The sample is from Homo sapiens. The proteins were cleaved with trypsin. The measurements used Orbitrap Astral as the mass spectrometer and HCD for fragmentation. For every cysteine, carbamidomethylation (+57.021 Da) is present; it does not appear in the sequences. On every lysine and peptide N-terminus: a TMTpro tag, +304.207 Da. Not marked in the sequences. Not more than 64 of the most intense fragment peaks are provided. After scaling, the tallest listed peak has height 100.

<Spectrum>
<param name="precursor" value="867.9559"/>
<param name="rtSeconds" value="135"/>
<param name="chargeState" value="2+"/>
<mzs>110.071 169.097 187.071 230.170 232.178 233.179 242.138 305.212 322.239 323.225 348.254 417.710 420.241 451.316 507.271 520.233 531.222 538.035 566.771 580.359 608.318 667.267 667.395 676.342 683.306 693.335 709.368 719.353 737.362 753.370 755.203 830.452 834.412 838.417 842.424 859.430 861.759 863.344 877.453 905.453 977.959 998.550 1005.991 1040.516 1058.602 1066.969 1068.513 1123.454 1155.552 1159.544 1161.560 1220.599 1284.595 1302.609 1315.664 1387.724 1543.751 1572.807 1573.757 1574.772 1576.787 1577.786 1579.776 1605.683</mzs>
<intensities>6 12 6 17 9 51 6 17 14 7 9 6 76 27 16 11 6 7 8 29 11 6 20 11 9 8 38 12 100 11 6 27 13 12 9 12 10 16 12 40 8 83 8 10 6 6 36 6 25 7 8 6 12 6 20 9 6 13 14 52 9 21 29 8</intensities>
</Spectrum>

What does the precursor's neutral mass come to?
1733.897 Da; that is (m/z − 1.00728) times 2.

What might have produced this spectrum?
DSTEPAYSEK
Est. probability: 0.99
Competing matches: none

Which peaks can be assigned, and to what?
169.097 = internal-PA; 305.212 = intact tag; 420.241 = b1; 451.316 = y1; 507.271 = b2; 580.359 = y2; 608.318 = b3; 667.395 = y3; 709.368 = a4; 719.353 = b4-H2O; 737.362 = b4; 830.452 = y4; 834.412 = b5; 859.430 = p-NH3++; 877.453 = a6; 905.453 = b6; 998.550 = y6; 1040.516 = a7; 1068.513 = b7; 1155.552 = b8; 1284.595 = b9; 1315.664 = y9

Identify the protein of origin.
Elongation factor 1-alpha 2 (EEF1A2, Q05639), residues 156 to 165.